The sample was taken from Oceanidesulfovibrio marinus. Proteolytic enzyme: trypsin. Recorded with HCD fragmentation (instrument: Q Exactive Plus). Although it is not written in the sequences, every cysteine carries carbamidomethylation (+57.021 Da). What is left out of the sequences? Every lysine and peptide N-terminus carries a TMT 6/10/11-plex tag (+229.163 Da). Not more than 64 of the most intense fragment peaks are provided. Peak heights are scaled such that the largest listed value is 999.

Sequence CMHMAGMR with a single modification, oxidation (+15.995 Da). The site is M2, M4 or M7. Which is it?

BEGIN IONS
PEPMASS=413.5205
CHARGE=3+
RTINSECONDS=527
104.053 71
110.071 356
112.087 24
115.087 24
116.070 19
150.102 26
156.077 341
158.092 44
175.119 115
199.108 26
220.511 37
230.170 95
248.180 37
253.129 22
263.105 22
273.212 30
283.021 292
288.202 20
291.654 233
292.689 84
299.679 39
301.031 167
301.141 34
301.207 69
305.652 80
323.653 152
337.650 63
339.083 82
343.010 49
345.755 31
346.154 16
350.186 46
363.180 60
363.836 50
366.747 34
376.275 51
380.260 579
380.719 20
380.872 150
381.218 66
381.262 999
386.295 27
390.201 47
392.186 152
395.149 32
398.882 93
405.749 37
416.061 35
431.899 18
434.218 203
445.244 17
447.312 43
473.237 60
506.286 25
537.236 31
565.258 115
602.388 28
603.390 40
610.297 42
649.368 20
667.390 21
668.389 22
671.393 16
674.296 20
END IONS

The evidence from b3++ at 337.650, b2 at 537.236 and y5 at 565.258 fits M2 and not M4. With the modification on M2 there is a fit to b3++ at 337.650, y4 at 434.218 and y5 at 565.258; with it on M7 there is not. The peptide is CM[+15.9949]HMAGMR; the site is M2.

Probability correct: 0.99
Marked peaks: {"imm. M": 104.05, "imm. H": 110.07, "imm. R-NH3": 112.09, "y1-NH3": 158.09, "y1": 175.12, "whole tag": 230.17, "b3++": 337.65, "y3-NH3": 346.15, "y3": 363.18, "b1": 390.20, "parent-CH4SO+++": 392.19, "y4": 434.22, "b2-CH4SO": 473.24, "b2": 537.24, "y5": 565.26, "b3-CH4SO": 610.30, "b3": 674.30}